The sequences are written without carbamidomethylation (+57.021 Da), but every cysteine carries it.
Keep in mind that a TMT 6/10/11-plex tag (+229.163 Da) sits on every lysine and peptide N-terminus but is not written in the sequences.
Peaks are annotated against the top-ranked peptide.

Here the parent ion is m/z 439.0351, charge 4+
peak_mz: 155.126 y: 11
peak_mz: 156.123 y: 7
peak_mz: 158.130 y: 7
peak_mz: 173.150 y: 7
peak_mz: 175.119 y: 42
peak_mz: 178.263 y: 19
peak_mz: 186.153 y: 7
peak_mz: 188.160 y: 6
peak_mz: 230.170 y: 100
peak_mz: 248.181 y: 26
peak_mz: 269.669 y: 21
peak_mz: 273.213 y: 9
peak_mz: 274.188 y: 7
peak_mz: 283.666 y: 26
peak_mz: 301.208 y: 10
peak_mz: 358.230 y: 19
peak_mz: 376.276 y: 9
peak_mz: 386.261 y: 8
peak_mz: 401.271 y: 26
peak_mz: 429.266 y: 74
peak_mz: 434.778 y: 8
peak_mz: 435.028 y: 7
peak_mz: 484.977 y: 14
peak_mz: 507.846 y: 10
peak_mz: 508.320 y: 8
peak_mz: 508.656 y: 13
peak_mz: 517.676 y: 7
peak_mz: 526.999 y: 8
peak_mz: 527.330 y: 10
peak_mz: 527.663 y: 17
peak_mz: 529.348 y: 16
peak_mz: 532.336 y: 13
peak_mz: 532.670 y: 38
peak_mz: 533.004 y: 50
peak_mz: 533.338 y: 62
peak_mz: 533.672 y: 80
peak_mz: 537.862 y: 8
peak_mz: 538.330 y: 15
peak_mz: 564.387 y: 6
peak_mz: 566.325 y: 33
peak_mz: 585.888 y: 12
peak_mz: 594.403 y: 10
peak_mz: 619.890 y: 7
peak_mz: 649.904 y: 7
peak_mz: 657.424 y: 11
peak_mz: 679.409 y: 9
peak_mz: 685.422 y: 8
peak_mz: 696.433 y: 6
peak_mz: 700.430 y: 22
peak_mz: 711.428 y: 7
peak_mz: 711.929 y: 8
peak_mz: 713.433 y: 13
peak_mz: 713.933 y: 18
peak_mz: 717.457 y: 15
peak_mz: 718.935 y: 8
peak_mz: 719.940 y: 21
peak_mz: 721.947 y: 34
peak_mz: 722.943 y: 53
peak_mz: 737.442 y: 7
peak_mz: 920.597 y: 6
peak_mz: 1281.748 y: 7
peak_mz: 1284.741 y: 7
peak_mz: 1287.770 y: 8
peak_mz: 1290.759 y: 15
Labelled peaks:
175.119	y(1)
717.457	y(5)
537.862	y(6) 2+
594.403	y(7) 2+
484.977	y(10) 3+
301.208	b(1)
358.230	b(2)
429.266	b(3)
566.325	b(4)
283.666	b(4) 2+
679.409	b(5)
700.430	y(5)-NH3
529.348	y(6)-NH3 2+
585.888	y(7)-NH3 2+
273.213	a(1)
401.271	a(3)
538.330	a(4)
434.778	prec-NH3 4+
230.170	intact tag
435.028	prec-NH3 4+ iso1
Best match: AGAHLKGGAKR
Estimated confidence: high
Other possibilities: n/a
Modified residues: only the fixed ones
Monoisotopic mass: 1752.1091 Da
Precursor mass error: +1.2 ppm
Matched intensity: 40%
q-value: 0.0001
Observed mass: 1752.111 Da
Residues whose order the peaks leave open: G7-K10

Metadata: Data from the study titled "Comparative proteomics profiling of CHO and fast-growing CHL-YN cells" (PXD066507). Material from Cricetulus griseus was analysed. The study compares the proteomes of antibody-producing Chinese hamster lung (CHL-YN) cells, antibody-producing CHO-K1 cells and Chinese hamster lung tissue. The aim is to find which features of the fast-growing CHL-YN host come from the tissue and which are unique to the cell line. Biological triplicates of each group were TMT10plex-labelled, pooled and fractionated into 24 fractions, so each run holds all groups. Sample details: tmt channels: CHO-K1-IgG cells, CHL-YN-IgG cells, lung tissue (triplicates); fraction: 24. Protease used: trypsin. Instrument: Orbitrap Fusion Lumos (fragmentation by HCD).